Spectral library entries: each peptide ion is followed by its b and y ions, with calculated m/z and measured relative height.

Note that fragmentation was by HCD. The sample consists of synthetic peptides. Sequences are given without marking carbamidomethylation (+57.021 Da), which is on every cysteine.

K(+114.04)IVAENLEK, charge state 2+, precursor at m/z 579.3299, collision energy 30
147.113 18 y1
276.155 8 y2
356.229 21 b2
389.239 5 y3
455.298 15 b3
503.282 8 y4
526.335 2 b4
632.325 10 y5
655.377 3 b5
703.362 43 y6
769.420 5 b6
802.430 100 y7
882.504 5 b7
915.515 16 y8
1011.547 6 b8

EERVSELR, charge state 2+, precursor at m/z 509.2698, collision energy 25
175.119 13 y1
288.203 100 y2
380.227 16 y6^2+
415.194 2 b3
417.246 1 y3
444.749 83 y7^2+
504.278 8 y4
601.294 3 b5
603.346 6 y5
730.337 74 b6
843.421 9 b7

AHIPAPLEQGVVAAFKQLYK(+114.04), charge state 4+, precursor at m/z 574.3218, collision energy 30
209.103 17 b2
261.156 46 y1
294.169 35 b6^2+
322.187 38 b3
350.711 8 b7^2+
415.232 12 b8^2+
419.240 4 b4
424.219 29 y2
490.277 100 b5
506.285 5 y7^2+
507.772 9 b10^2+
537.303 5 y3
541.803 11 y8^2+
587.330 4 b6
591.338 13 y9^2+
640.872 4 y10^2+
665.362 3 y4
669.382 12 y11^2+
700.414 27 b7
733.412 9 y12^2+
751.412 5 b15^2+
793.457 7 y5
797.933 6 y13^2+
829.457 13 b8
940.525 14 y6
1011.562 14 y7
1014.537 8 b10
1082.599 17 y8
1181.668 10 y9
1337.758 3 y11

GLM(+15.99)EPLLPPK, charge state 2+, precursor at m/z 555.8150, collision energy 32
147.113 5 y1
171.113 10 b2
244.166 16 y2
318.148 9 b3
332.723 4 y6^2+
341.218 100 y3
447.191 2 b4
454.302 4 y4
470.762 3 y8^2+
664.439 31 y6
770.412 8 b7
793.482 14 y7
940.517 11 y8

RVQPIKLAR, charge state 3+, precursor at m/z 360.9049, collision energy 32
175.119 22 y1
192.621 7 b3^2+
246.156 10 y2
256.177 19 b2
349.240 1 y6^2+
359.240 35 y3
384.235 100 b3
481.288 4 b4
487.335 61 y4
594.372 5 b5
600.419 8 y5
697.472 6 y6
722.467 1 b6

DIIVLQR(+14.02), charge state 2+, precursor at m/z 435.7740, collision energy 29
189.135 12 y1
229.118 49 b2
317.193 11 y2
321.719 2 y5^2+
342.202 15 b3
430.277 67 y3
441.271 2 b4
529.346 94 y4
642.430 100 y5

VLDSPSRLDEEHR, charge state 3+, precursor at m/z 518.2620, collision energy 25
213.160 11 b2
312.178 2 y2
328.187 2 b3
569.784 9 y9^2+
613.300 20 y10^2+
670.813 100 y11^2+
727.355 23 y12^2+